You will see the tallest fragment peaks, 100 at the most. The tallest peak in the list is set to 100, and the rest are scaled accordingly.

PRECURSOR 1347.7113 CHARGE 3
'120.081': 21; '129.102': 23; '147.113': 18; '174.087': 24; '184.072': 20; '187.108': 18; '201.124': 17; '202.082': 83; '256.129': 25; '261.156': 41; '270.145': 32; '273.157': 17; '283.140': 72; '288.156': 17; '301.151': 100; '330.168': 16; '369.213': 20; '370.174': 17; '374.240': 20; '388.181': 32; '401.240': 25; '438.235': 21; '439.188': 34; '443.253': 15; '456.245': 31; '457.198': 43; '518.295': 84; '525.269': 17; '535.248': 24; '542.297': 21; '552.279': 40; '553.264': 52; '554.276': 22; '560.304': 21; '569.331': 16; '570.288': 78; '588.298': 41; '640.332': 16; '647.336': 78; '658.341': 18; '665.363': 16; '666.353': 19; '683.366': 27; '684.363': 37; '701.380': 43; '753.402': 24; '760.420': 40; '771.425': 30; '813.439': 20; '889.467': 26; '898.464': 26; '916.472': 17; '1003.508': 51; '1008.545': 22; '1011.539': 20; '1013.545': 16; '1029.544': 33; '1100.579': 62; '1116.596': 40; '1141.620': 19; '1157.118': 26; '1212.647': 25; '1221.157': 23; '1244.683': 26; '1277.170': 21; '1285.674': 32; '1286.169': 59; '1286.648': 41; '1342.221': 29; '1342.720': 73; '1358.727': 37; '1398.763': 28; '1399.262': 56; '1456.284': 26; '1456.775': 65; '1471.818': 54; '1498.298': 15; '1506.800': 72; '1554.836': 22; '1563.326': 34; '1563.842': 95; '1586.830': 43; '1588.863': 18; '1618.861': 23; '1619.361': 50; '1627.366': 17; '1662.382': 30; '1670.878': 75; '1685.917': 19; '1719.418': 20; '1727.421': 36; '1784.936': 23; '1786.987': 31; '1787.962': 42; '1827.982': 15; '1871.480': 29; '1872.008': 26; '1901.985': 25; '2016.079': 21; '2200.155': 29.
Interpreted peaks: 129.102 [y1-H2O], 147.113 [y1], 174.087 [a2], 184.072 [b2-H2O], 187.108 [internal-SV], 201.124 [internal-SL], 202.082 [b2], 261.156 [y2], 270.145 [internal-SSL-H2O], 273.157 [a3], 283.140 [b3-H2O], 288.156 [internal-SSL], 301.151 [b3], 330.168 [internal-LTD], 370.174 [b4-H2O], 374.240 [y3], 388.181 [b4], 401.240 [internal-SSLL], 443.253 [y4-H2O], 457.198 [b5-H2O], 518.295 [y5], 560.304 [a6], 570.288 [b6-H2O], 588.298 [b6], 647.336 [y6], 683.366 [b7-H2O], 684.363 [b7-NH3], 701.380 [b7], 760.420 [y7], 889.467 [y8], 898.464 [b9-H2O], 916.472 [b9], 1003.508 [y9], 1011.539 [b10-H2O], 1029.544 [b10], 1100.579 [y20^2], 1116.596 [y10], 1157.118 [y21^2], 1212.647 [y22-NH3^2], 1221.157 [y22^2], 1244.683 [y11], 1277.170 [y23-NH3^2], 1285.674 [y23^2], 1286.169 [y23^2 iso1], 1342.221 [y24^2], 1342.720 [y24^2 iso1], 1358.727 [b13], 1398.763 [y25^2], 1399.262 [y25^2 iso1], 1456.284 [y26^2], 1456.775 [y26^2 iso1], 1471.818 [b14], 1498.298 [y27-NH3^2], 1506.800 [y27^2], 1554.836 [y28-NH3^2], 1563.326 [y28^2], 1586.830 [y14], 1618.861 [y29-NH3^2], 1619.361 [y29-NH3^2 iso1], 1627.366 [y29^2], 1662.382 [y30-NH3^2], 1670.878 [y30^2], 1685.917 [y15], 1727.421 [y31^2], 1786.987 [y16], 1901.985 [y17], 2200.155 [y20]
Likeliest peptide: NSVSSLLSQLTDLLEQLGQLDTVDLNKLNEIEGSLNK
Chance of being right: 99%
Modified residues: none; Formula: C173H294N46O64; Monoisotopic mass: 4040.1165 Da; Cleavages seen: 29 of 36; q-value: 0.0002; Measured neutral mass: 4040.112 Da; Stretches of unproven order: N1-S2, S5-L6, G18-L20, D24-N26, G33-S34

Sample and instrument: Single run from the rat cardiomyoblast cell line H9c2, labelled GA. The sample: strain: H9c2. Protease for the digest: trypsin. Ions fragmented via HCD.